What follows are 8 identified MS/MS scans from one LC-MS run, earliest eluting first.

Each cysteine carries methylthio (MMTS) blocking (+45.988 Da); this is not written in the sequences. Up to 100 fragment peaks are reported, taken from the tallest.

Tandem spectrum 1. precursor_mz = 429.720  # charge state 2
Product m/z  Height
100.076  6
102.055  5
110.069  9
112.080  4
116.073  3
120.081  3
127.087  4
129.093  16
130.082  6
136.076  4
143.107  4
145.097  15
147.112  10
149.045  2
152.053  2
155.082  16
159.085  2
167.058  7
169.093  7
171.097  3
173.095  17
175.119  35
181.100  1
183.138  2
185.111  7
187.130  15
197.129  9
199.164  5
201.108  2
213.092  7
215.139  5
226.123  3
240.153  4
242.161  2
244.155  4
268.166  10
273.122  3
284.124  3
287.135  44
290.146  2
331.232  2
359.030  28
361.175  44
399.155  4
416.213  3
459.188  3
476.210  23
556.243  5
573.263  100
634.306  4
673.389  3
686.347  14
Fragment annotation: y1 +R 175.119, y2 +D 290.146, y4 +DA 476.210, y5 +P 573.263, y5++ 287.135, y6 +L 686.347, b2 +AT 173.095, y2-NH3 273.122, y4-NH3 459.188, b2-H2O 155.082, b3-H2O 268.166, a2 145.097, internal-TL-H2O 197.129, internal-TL 215.139, internal-PDA 284.124
Putative peptide: ATLPDADR
Probability: 99%
Mods: none; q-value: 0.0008; From protein: Alpha-actinin-4 (ACTN4, Q90734)

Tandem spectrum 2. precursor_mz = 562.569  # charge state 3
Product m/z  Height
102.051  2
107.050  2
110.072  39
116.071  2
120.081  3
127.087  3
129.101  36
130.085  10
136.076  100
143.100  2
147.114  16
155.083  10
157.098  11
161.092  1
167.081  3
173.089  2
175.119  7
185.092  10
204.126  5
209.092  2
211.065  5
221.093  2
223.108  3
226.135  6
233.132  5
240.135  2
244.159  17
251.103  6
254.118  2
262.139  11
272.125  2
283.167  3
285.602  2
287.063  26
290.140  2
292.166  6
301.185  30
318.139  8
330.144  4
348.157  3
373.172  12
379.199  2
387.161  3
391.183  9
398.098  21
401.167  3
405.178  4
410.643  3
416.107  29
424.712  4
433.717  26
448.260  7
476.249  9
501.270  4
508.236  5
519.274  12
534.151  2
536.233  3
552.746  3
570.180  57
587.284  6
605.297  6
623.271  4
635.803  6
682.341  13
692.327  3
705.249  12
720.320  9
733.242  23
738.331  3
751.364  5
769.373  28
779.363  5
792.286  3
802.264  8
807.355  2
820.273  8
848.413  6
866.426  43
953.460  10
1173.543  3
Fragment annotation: y1 +K 147.114, y2 +D 262.139, y3 +E 391.183, y4 +K 519.274, y5 +Y 682.341, y6 +S 769.373, y7 +P 866.426, y7++ 433.717, y8 +S 953.460, y10 +GY 1173.543, y11++ +P 635.803, b2 +HC 287.063, b3 +E 416.107, b5 +PG 570.180, b6 +Y 733.242, b7 +S 820.273, b7++ 410.643, y1-H2O 129.101, y1-NH3 130.085, y3-H2O 373.172, y4-H2O 501.270, y6-H2O 751.364, y7-H2O 848.413, y7-H2O++ 424.712, b3-H2O 398.098, b7-H2O 802.264, a6 705.249, a7 792.286, internal-PG-CO 127.087, internal-PG 155.083, internal-SP-CO 157.098, internal-SP-H2O 167.081, internal-SP 185.092, internal-GY 221.093, internal-YS-CO 223.108, internal-YS 251.103, internal-SPS 272.125, internal-YK 292.166, internal-YSP-H2O 330.144, internal-YSP 348.157, internal-SYK 379.199, internal-PGYS 405.178, internal-PSYK 476.249, internal-YKED 536.233, internal-PSYKE 605.297, internal-PSYKED 720.320, immonium H 110.072, immonium Y 136.076
Putative peptide: HCEPGYSPSYKEDK
Probability: 99%
Mods: only the fixed ones; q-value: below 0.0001

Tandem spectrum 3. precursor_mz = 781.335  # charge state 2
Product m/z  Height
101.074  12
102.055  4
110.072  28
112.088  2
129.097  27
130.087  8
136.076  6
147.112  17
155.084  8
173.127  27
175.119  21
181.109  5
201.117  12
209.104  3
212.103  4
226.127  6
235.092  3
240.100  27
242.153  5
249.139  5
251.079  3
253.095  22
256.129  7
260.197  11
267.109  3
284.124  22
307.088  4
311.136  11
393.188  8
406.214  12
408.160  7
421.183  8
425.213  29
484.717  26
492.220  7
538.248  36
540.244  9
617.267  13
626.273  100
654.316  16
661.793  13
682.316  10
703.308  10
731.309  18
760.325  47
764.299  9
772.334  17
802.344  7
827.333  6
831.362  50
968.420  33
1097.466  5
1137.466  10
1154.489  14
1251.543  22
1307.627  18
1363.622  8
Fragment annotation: y1 +R 175.119, y3 +YS 425.213, y4 +D 540.244, y5 +Y 703.308, y6 +G 760.325, y7 +A 831.362, y8 +H 968.420, y8++ 484.717, y9 +E 1097.466, y10 +G 1154.489, y11 +P 1251.543, y11++ 626.273, y12++ +A 661.793, b2 +[Gln->pyro-Glu]-QQ 240.100, b3 +A 311.136, b7 731.309, b8 +A 802.344, b11 +GYD 1137.466, y11-H2O++ 617.267, b9-H2O++ 421.183, a2 212.103, parent-H2O++ 772.334, internal-HA-CO 181.109, internal-HA 209.104, internal-EH 267.109, internal-PGE 284.124, internal-PGEHA 492.220, immonium E 102.055, immonium H 110.072, immonium R-NH3 112.088, immonium Y 136.076
Putative peptide: [Gln->pyro-Glu]-QQAPGEHAGYDYSR
Probability: 99%
Mods: cyclisation to pyroglutamate on the N-terminus; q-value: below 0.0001; From protein: Cystathionine gamma-lyase (CTH, E1BYF1)

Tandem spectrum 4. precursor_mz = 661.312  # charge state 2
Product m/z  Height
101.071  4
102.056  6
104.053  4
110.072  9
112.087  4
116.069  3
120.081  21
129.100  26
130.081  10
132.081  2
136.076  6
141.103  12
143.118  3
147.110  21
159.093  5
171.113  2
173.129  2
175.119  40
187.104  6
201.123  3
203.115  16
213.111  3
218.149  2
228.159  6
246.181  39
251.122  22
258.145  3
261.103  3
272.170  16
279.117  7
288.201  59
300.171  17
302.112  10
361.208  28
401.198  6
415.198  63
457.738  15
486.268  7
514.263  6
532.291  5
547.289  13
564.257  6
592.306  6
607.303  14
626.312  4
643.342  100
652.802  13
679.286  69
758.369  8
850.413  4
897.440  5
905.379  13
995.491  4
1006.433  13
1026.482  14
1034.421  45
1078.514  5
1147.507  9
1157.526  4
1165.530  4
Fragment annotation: y1 +R 175.119, y2 +L 288.201, y5 +PEE 643.342, y6 +D 758.369, y7++ +R 457.738, b2 +FM 279.117, b4 +ER 564.257, b5 +D 679.286, b7 +PE 905.379, b8 +E 1034.421, b9 +L 1147.507, y5-NH3 626.312, y7-NH3 897.440, y8-NH3 1026.482, y9-NH3 1157.526, b2-H2O 261.103, a2 251.122, a8 1006.433, parent-NH3++ 652.802, immonium E 102.056, immonium M 104.053, immonium R-NH3 112.087, immonium F 120.081
Putative peptide: FMERDPEELR
Probability: 99%
Mods: none; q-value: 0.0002

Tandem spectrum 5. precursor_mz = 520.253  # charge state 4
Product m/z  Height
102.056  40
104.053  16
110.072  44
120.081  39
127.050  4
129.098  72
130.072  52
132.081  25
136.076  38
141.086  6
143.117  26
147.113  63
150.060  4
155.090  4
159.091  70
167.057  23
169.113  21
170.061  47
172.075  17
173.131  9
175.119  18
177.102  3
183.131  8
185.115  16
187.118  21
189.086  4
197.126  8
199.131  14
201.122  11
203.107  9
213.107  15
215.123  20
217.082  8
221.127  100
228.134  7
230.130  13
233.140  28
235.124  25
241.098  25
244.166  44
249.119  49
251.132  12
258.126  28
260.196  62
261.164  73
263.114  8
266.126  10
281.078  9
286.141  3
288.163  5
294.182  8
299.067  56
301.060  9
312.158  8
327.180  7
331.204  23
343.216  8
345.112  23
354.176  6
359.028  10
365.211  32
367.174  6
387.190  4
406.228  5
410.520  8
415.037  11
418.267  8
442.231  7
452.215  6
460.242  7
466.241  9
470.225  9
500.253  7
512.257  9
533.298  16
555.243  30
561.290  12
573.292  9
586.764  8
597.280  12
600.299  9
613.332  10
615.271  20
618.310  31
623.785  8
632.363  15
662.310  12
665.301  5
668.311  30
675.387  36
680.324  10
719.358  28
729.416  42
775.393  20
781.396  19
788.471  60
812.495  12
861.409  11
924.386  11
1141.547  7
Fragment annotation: y1 +K 147.113, y2 +P 244.166, y4 +ES 460.242, y5 +T 561.290, y6 +G 618.310, y7 +T 719.358, y11 1141.547, y16++ 861.409, b2 +WA 258.126, b11++ 623.785, b12++ +I 680.324, y4-H2O 442.231, y6-H2O 600.299, b10-NH3++ 586.764, b11-NH3++ 615.271, a2 230.130, internal-DGI 286.141, internal-AVSE 387.190, immonium E 102.056, immonium H 110.072, immonium W 159.091
Putative peptide: WAVSEVQHHDGITGTESPK
Probability: 99%
Mods: none; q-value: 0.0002; From protein: Alpha-mannosidase (MAN2B2, A0A8V0Y9V3)
Likely also present: QHTVMTEPVDSALK (3+, m/z 519.26): y2 260.196, b2 266.126, b3 367.174, y4 418.267, b4 466.241, y5 533.298, b5 597.280, y6 632.363, y7 729.416

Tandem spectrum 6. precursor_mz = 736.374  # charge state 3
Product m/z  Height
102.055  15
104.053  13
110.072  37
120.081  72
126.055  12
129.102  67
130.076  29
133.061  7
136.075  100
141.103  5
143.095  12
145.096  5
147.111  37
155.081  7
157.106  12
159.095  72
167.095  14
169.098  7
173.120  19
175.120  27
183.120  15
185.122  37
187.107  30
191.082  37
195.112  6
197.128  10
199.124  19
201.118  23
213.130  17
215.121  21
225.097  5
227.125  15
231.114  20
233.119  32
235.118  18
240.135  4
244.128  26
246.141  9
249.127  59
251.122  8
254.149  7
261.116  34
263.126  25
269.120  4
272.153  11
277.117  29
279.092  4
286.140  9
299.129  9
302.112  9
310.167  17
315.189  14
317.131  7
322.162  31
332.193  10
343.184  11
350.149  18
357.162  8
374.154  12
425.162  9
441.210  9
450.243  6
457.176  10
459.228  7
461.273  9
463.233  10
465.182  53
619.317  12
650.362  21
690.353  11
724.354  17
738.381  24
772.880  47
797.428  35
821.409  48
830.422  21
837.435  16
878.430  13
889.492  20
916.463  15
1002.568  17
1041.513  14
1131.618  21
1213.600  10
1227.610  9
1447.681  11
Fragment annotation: y1 +K 147.111, y3 +AN 332.193, y4 +M 463.233, y6 +GV 619.317, y6++ 310.167, y7 +A 690.353, y15++ 830.422, y17++ +TA 916.463, b2 +EF 277.117, y1-H2O 129.102, y2-NH3 244.128, y14-H2O++ 772.880, y15-H2O++ 821.409, b4-H2O 459.228, a1 102.055, a2 249.127, immonium M 104.053, immonium H 110.072, immonium F 120.081
Putative peptide: EFVTAPHWAHLDIAGVMANK
Probability: 90%
Mods: none; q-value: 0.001

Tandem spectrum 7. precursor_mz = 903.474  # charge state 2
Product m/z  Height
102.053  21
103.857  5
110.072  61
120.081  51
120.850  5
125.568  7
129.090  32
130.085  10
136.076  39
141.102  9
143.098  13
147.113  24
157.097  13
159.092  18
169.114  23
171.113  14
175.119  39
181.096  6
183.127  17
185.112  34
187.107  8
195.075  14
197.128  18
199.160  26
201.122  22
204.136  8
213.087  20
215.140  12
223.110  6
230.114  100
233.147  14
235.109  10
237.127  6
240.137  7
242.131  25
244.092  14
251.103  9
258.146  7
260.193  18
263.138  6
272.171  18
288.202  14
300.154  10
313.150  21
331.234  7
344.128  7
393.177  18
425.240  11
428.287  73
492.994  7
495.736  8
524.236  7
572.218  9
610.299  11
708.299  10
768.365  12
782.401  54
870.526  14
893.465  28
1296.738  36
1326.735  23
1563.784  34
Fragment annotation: y1 +K 147.113, y3 +AI 331.234, y4 +P 428.287, y8 870.526, y12 1326.735, b2 +TQ 230.114, b3 +Y 393.177, y1-NH3 130.085, b2-NH3 213.087, internal-PDM 344.128, immonium Y 136.076
Putative peptide: TQYSPDMLESLIPAIK
Probability: 99%
Mods: none; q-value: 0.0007; From protein: Aminopeptidase (NPEPPS, A0A8V0ZZ05)

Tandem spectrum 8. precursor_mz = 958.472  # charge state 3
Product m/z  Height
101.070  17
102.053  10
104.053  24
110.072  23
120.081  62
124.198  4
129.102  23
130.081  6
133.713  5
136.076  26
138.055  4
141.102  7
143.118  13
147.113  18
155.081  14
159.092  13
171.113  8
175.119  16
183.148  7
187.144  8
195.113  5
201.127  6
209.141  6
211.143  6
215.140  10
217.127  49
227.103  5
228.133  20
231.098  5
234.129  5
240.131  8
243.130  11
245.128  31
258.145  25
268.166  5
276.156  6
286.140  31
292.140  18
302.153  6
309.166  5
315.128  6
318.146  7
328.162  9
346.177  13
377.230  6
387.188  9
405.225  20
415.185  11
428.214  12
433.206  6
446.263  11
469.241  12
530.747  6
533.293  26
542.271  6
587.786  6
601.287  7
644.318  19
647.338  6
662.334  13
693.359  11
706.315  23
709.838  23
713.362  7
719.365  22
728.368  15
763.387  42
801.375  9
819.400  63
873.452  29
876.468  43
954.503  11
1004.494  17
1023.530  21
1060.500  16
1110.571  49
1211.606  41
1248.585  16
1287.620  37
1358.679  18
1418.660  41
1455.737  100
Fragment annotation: y1 +K 147.113, y2 +E 276.156, y4 +GL 446.263, y5 +S 533.293, y6 +E 662.334, y7 +T 763.387, y8 +L 876.468, y9 +F 1023.530, y10 +S 1110.571, y11 +T 1211.606, y12 +F 1358.679, y13 +P 1455.737, y13++ 728.368, b3 +DGI 286.140, b4 +E 415.185, b7 +PGH 706.315, b8 +I 819.400, b11 +PGS 1060.500, b11++ 530.747, b13 +LN 1287.620, b13++ 644.318, b14 +M 1418.660, b14++ 709.838, y1-H2O 129.102, y13-H2O++ 719.365, b8-H2O 801.375, a3 258.145, a4 387.188, internal-GI-CO 143.118, internal-PG 155.081, internal-GI 171.113, internal-IP-CO 183.148, internal-LT-CO 187.144, internal-IP 211.143, internal-LT 215.140, internal-EP 227.103, internal-LN 228.133, internal-TE 231.098, internal-PF 245.128, internal-IPG 268.166, internal-PGH 292.140, internal-PFT 346.177, internal-PGHI 405.225, internal-PFTS 433.206, internal-PGSLN 469.241, internal-PFTSFL 693.359, immonium E 102.053, immonium M 104.053, immonium H 110.072, immonium F 120.081
Putative peptide: DGIEPGHIPGSLNMPFTSFLTESGLEK
Probability: 99%
Mods: none; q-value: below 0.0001; From protein: Sulfurtransferase (MPST, A0A8V0YPU2)

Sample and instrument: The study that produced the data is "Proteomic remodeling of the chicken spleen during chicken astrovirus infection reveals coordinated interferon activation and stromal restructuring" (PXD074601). Species of origin: Gallus gallus. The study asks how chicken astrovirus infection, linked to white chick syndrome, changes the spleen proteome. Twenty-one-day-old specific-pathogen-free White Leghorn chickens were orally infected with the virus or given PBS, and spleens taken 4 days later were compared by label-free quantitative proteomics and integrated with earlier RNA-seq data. Sample conditions: strain: specific-pathogen-free White Leghorn; material: spleen; time: 4 days post-infection. Proteins were subjected to digestion with trypsin. What were the spectra measured on? Q Exactive.